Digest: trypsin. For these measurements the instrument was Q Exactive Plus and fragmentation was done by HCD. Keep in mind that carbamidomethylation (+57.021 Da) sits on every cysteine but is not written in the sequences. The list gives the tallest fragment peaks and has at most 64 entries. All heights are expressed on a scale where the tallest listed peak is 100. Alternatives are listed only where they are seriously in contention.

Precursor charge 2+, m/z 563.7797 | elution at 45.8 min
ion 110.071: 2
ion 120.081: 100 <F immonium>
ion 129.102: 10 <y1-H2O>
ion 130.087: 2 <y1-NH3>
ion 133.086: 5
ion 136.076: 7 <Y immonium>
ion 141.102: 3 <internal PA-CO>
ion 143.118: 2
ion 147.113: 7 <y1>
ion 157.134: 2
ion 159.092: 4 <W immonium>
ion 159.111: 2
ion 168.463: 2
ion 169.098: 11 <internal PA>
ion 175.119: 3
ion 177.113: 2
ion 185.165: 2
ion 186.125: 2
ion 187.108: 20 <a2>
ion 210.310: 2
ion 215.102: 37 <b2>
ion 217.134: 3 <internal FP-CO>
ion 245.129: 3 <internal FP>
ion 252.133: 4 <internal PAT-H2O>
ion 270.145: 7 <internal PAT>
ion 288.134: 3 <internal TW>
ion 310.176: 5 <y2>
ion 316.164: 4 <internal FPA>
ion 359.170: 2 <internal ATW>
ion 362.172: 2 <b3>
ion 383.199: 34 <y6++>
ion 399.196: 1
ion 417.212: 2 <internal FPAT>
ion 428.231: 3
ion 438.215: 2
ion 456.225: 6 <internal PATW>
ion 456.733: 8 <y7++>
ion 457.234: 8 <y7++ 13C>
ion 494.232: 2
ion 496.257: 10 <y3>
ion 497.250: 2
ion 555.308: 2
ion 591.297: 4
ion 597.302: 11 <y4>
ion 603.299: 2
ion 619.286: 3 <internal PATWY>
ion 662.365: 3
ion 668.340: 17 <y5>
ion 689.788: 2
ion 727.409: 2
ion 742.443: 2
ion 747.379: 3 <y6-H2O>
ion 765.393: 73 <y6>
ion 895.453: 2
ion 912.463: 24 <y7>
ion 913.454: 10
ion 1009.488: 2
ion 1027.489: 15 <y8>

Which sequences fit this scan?
VDFPATWYK (confident)

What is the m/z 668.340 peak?
For m/z 668.340, the assignment is y5: the last 5 residues (ATWYK), charge 1+.

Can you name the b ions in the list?
b2 and b3.

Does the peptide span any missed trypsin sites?
None.